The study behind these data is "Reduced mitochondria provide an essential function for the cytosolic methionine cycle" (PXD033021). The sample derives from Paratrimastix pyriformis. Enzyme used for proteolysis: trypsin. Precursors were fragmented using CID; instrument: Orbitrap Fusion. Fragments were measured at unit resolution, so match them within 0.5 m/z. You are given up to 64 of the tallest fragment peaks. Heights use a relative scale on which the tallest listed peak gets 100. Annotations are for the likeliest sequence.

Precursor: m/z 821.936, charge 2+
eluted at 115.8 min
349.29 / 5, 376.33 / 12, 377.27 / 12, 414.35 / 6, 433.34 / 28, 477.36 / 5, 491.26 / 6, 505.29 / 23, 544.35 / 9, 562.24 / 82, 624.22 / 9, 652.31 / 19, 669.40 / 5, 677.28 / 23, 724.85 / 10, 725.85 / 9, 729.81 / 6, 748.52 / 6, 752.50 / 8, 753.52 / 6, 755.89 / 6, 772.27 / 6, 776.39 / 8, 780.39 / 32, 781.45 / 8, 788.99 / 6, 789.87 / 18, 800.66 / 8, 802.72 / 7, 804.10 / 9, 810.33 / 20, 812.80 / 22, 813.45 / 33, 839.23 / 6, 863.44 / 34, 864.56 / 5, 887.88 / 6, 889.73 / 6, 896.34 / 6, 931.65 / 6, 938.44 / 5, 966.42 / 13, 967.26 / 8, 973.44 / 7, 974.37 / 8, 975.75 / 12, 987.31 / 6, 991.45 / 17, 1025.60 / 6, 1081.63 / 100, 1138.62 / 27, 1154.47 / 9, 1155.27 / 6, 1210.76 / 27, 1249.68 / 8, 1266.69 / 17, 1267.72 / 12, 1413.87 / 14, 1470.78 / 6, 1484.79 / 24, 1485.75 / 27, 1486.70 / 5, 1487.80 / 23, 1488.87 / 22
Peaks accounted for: y1 +K(tmt) (376.33) | y2 +G (433.34) | y3 +E (562.24) | y4 +D (677.28) | y5 +W (863.44) | y6 +Q (991.45) | y7 +F (1138.62) | y8 +Q (1266.69) | b1 +(tmt)-F (377.27) | b2 +Q (505.29) | b3 +F (652.31) | b4 +Q (780.39) | b5 +W (966.42) | b6 +D (1081.63) | b7 +E (1210.76) | y3-H2O (544.35) | y6-H2O (973.44) | y6-NH3 (974.37) | a1 (349.29) | a2 (477.36) | a3 (624.22) | a4 (752.50) | a5 (938.44) | b8-H2O or y8-NH3 (1249.68) | prec-H2O++ (812.80) | b4 M+1 (781.45) | y5 M+1 (864.56) | b5 M+1 (967.26)
Call: (tmt)-FQFQWDEGK(tmt) (almost certain, 99%)
Mods: a TMT 6/10/11-plex tag on the N-terminus and a TMT 6/10/11-plex tag on K9 | Molecular formula: C72[13C]8H113N15[15N]2O20 | Intensity explained: 60% | Bond coverage: 8 of 8 | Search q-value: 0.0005 | Species: Paratrimastix pyriformis | Order not shown by the fragments: none